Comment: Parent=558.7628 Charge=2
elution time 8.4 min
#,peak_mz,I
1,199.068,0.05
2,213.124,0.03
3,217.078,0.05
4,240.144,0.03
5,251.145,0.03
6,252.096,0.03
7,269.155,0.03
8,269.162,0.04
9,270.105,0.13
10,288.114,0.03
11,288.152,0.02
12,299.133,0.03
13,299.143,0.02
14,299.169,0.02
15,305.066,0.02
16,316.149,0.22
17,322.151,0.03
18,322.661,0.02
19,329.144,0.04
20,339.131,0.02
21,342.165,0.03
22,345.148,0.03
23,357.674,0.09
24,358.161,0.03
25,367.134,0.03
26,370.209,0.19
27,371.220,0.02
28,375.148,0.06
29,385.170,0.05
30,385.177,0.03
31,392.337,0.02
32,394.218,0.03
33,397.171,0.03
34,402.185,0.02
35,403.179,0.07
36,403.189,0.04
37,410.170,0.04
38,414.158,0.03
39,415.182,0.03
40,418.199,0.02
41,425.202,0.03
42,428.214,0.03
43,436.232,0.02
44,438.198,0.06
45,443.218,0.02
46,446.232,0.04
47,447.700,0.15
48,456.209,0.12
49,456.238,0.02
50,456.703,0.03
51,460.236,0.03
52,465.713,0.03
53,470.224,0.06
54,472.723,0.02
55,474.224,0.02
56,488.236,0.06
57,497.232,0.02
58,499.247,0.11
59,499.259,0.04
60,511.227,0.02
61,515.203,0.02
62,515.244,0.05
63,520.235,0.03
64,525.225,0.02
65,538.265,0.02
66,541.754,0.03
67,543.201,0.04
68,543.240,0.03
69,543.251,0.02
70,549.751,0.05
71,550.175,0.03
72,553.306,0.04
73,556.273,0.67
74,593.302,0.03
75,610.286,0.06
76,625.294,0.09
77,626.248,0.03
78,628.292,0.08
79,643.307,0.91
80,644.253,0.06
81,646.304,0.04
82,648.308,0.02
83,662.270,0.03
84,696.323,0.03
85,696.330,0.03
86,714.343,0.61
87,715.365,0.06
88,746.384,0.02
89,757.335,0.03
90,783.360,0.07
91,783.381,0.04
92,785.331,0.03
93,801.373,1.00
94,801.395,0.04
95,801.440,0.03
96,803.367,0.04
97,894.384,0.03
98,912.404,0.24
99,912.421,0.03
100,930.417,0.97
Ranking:
- SVESASGETLH (near certain, 99%)
Modifications: none; Elemental formula: C45H73N13O20; Calculated mass: 1115.5095 Da; Precursor error: +1.4 ppm; Cleavages seen: 9 of 10; From protein: Alpha-2-HS-glycoprotein (Ahsg, P29699); Precursor neutral mass: 1115.511 Da; Order not fixed by the main ion series: L10-H11
Interpreted peaks:
- y2 +LH, 269.162
- y3 +T, 370.209
- y4 +E, 499.247
- y5 +G, 556.273
- y6 +S, 643.307
- y6²⁺, 322.151
- y7 +A, 714.343
- y7²⁺, 357.674
- y8 +S, 801.373
- y9 +E, 930.417
- y9²⁺, 465.713
- y10²⁺ +V, 515.244
- b3 +SVE, 316.149
- b4 +S, 403.179
- b5 +A, 474.224
- y5-H2O, 538.265
- y6-H2O, 625.294
- y7-H2O, 696.330
- y8-H2O, 783.360
- y9-H2O, 912.404
- y9-H2O²⁺, 456.703
- b4-H2O, 385.170
- b5-H2O, 456.209
- b6-H2O, 543.240
- a3, 288.152
- p-H2O²⁺, 549.751
- internal-ESAS, 375.148

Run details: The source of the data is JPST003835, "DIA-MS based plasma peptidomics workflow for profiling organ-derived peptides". The sample was sourced from Mus musculus. Conditions of this sample: material: kidney; extract: endogenous peptide extract. Note that the peptides were measured with no protease digestion. The spectra were recorded on timsTOF HT.